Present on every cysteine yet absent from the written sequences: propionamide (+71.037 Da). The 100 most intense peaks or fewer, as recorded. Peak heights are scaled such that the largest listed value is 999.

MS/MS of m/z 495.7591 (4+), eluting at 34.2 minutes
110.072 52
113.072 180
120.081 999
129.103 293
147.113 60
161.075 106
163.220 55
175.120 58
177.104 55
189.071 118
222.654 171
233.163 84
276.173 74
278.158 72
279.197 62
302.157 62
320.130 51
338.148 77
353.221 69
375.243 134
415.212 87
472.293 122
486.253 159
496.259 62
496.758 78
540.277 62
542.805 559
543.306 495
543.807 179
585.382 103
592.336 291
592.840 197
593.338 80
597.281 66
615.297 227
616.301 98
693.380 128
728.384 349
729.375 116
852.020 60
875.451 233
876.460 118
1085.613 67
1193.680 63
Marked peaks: 147.113 = y1, 278.158 = y2, 415.212 = y3, 486.253 = y4, 615.297 = y5, 728.384 = y6, 875.451 = y7, 540.277 = y9(2+), 276.173 = b2, 375.243 = b3, 472.293 = b4, 585.382 = b5, 129.103 = y1-H2O, 597.281 = y5-H2O, 338.148 = EAH internal, 110.072 = imm. H, 120.081 = imm. F, 616.301 = y5 iso1, 876.460 = y7 iso1
Shortlist:
1) FKVPLNSDGFFLEAHMK - confident
Formula: C93H138N22O24S; Precursor error: +4.9 ppm; Matched intensity: 50%; Backbone bonds with an ion: 12 of 16; From protein: 4Fe-4S dicluster domain-containing protein (SAMN02745219_00994, A0A1M6DTC6); Order not shown by the fragments: F1-K2, N6-D8, G9-F10

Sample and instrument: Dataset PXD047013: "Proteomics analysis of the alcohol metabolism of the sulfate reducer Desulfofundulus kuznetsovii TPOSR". Sample species: Desulfofundulus sp. TPOSR. Recorded for this sample: strain: TPOSR (DSM 110707); genome: GCF_011393055.1; material: cells; treatment: lactate (20 mM) as electron donor; time: mid-exponential phase. Protein cleavage by trypsin. The measurements used Orbitrap Exploris 480 as the mass spectrometer and HCD for fragmentation.